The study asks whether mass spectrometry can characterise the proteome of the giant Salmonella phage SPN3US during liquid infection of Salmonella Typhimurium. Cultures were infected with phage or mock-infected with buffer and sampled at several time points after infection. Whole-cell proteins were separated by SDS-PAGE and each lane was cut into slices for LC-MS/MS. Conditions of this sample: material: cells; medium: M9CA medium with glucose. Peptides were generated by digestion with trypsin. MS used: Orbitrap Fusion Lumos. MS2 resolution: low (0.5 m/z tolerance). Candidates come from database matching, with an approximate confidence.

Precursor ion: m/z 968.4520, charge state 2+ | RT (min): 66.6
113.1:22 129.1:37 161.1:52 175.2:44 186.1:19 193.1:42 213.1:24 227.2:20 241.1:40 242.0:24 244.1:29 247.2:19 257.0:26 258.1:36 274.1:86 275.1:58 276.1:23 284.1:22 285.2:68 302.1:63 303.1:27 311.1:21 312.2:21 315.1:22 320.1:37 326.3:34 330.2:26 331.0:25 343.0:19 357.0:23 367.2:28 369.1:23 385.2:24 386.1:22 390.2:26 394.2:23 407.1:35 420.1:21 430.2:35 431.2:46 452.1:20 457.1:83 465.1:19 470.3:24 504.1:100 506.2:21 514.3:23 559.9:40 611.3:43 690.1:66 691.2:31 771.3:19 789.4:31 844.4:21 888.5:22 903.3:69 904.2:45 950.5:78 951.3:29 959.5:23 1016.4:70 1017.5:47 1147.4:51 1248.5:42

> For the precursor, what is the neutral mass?
1934.889 Da. Working: subtract the proton mass 1.00728 from the m/z, then multiply by 2.

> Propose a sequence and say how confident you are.
1) [Acetyl]-M[Oxidation]IQEQTMLNVADNSGAR (prob. 0.99)

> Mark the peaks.
y1	175.2
y4	390.2
y5	504.1
y7	690.1
y9	903.3
y9^2	452.1
y10	1016.4
y12	1248.5
b3	431.2
y3-H2O or b2-H2O	285.2
b6-H2O or y8-H2O	771.3
y8 or b6	789.4
y11 or b9	1147.4
precursor-H2O^2	959.5
y7 M+1	691.2
y9 M+1	904.2
y10 M+1	1017.5

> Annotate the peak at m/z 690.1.
The peak at m/z 690.1 is y7: the last 7 residues (ADNSGAR), charge 1+.